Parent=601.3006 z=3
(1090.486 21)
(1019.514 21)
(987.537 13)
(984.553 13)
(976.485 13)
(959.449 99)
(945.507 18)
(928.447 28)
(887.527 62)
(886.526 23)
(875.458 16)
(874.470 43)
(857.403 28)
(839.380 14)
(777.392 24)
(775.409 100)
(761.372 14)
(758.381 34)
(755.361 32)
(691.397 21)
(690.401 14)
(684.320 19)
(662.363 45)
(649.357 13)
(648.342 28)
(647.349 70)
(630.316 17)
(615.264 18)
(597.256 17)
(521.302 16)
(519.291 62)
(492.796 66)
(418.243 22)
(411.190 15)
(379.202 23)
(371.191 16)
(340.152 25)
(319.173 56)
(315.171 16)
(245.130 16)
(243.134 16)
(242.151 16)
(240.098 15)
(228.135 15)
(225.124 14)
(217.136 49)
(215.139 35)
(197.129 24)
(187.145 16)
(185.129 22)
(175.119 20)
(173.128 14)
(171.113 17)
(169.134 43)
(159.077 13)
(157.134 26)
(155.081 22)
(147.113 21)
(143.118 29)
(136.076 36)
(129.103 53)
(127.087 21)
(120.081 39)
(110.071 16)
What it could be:
1. ELDAEGLEAVQQTVGSR (prob. 0.99)
Elemental formula: C74H124N22O30
Share of listed intensity explained: 36%
Cleavages seen: 10 of 16
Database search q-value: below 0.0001
Taxon: Homo sapiens
Order not shown by the fragments: E1-L2, D3-G6, L7-E8, G15-S16
Explained peaks: 175.119 y1; 215.139 a2; 225.124 b2-H2O; 243.134 b2; 315.171 y6-H2O²⁺; 319.173 y3; 340.152 b3-H2O; 371.191 int(AEGL); 379.202 y7-H2O²⁺; 411.190 b4-H2O; 418.243 y4; 519.291 y5; 597.256 b6-H2O; 615.264 b6; 630.316 y6-NH3; 647.349 y6; 758.381 y7-NH3; 775.409 y7; 839.380 b8-H2O; 874.470 y8; 945.507 y9

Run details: Material from Homo sapiens was analysed. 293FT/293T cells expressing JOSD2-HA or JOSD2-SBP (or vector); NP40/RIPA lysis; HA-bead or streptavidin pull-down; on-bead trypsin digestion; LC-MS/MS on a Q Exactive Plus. Conditions of this sample: material: cell lysate affinity pull-down. The digest was prepared with trypsin. Data were collected with HCD fragmentation on Q Exactive Plus.